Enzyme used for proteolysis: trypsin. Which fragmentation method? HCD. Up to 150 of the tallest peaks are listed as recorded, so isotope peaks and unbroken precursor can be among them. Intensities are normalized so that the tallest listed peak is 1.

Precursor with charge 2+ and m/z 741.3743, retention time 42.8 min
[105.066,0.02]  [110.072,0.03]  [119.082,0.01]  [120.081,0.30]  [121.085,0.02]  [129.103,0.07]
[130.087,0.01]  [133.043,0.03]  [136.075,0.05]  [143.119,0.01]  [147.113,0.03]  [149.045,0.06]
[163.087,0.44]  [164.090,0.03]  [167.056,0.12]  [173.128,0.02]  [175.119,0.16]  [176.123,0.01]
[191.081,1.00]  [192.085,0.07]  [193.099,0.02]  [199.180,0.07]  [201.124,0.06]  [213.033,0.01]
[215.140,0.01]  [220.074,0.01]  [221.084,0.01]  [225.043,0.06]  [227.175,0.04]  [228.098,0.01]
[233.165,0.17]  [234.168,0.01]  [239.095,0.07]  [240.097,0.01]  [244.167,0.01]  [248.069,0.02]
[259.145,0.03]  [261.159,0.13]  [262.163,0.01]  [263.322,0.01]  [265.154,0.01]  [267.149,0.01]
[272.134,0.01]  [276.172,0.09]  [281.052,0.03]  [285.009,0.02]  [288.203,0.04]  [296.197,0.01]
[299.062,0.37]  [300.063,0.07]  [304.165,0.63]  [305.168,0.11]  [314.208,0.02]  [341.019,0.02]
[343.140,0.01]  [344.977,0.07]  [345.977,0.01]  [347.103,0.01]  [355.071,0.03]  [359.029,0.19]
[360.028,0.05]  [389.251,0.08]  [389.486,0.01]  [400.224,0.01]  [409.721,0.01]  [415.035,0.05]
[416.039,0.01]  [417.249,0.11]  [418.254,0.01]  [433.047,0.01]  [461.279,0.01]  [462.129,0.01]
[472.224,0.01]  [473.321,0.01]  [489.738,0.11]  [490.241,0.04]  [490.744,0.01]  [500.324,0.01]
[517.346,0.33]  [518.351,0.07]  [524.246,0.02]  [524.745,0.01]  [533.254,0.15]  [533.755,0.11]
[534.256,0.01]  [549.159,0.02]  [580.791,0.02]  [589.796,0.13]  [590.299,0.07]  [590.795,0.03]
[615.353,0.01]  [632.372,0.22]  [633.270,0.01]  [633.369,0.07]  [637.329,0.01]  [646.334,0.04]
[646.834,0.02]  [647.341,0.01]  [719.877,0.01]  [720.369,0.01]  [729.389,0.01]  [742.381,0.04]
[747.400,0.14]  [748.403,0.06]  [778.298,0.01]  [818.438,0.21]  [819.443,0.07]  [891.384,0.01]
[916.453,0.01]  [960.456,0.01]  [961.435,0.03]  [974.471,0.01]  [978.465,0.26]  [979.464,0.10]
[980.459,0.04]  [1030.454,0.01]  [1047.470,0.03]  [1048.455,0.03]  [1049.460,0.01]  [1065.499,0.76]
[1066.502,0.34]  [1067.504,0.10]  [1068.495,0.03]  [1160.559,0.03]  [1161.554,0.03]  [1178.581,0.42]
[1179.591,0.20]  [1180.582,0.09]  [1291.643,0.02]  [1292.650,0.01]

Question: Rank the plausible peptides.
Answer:
#1 (+43.01)-FILSC(+57.02)ADDKTLR (99%)

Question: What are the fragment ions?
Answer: b_1 191.08; y_9 1065.50; b_2 304.17; a_1 163.09; y_10 1178.58; y_9 isotope 1066.50; y_4 517.35; imm F 120.08; y_8 978.47; y_5 632.37; y_7 818.44; y_10 isotope 1179.59; y_1 175.12; y_9 2+ 533.25; y_6 747.40; y_10 2+ 589.80; b_2 isotope 305.17; b_3 417.25; y_8 2+ 489.74; y_9 2+ isotope 533.76; y_8 isotope 979.46; y_9 2nd isotope 1067.50; a_2 276.17; y_3 389.25; b_1 isotope 192.09; y_10 2+ isotope 590.30; y_4 isotope 518.35; y_7 isotope 819.44; int IL-CO 199.18; y_6 isotope 748.40; int LS 201.12; y_11 2+ 646.33; y_8 2nd isotope 980.46; int IL 227.18; y_8 2+ isotope 490.24; y_2 288.20; y_10 2+ 2nd isotope 590.80; a_1 isotope 164.09; y_10-NH3 1161.55; y_8-NH3 961.44; imm C(cam) 133.04; int LS-CO 173.13; y_9-H2O 2+ 524.25; int ILS 314.21; y_11 2+ isotope 646.83; y_10-H2O 2+ 580.79; int SC(+57.02) 248.07; imm F isotope 121.09; y_7 2+ 409.72; y_8-H2O 960.46; y_11 2+ 2nd isotope 647.34; y_11-H2O 2+ 637.33; int ILS-H2O 296.20; y_9 2+ 2nd isotope 534.26; y_9-H2O 2+ isotope 524.75; y_4-NH3 500.32; b_3 isotope 418.25; int SC(+57.02)-CO 220.07; int C(+57.02)AD 347.10; y_1 isotope 176.12; y_6-H2O 729.39; int TL 215.14; y_8 2+ 2nd isotope 490.74; int C(+57.02)ADD 462.13

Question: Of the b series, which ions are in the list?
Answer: b1, b2 and b3.

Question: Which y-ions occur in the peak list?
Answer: y1, y2, y3, y4, y5, y6, y7, y8, y9, y10 and y11.